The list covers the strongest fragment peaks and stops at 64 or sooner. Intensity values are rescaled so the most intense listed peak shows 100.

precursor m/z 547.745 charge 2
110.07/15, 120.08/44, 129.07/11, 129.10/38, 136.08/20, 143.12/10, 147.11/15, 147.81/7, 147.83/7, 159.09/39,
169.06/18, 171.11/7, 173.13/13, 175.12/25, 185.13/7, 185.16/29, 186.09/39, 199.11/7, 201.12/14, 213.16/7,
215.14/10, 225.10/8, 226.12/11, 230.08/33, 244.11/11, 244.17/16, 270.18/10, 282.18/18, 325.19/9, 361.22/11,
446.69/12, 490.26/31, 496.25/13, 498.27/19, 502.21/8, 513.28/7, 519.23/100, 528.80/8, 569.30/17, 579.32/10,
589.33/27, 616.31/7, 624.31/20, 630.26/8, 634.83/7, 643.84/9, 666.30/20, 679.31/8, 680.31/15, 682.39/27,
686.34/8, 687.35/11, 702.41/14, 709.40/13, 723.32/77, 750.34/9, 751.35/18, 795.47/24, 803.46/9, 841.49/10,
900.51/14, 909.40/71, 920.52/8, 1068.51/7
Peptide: GQWGFPSC(cam)R - firm, 99%
Formula: C48H67N15O13S
Calculated monoisotopic mass: 1093.4763 Da
Matched intensity: 39%
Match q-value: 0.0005
Source protein: Laminin subunit beta-2 (LAMB2, P55268)
Organism: Homo sapiens
Observed mass: 1093.475 Da
Fragment ions: y_1 = 175.12, y_4 = 519.23, y_5 = 666.30, y_6 = 723.32, y_7 = 909.40, b_2 = 186.09, y_4-NH3 = 502.21, y_7-NH3^2 = 446.69, b_2-NH3 = 169.06, immonium F = 120.08, immonium W = 159.09

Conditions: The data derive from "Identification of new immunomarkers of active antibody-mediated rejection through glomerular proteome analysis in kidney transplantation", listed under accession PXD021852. Source species: Homo sapiens. Digest: trypsin. Analysis was carried out on Orbitrap Fusion Lumos.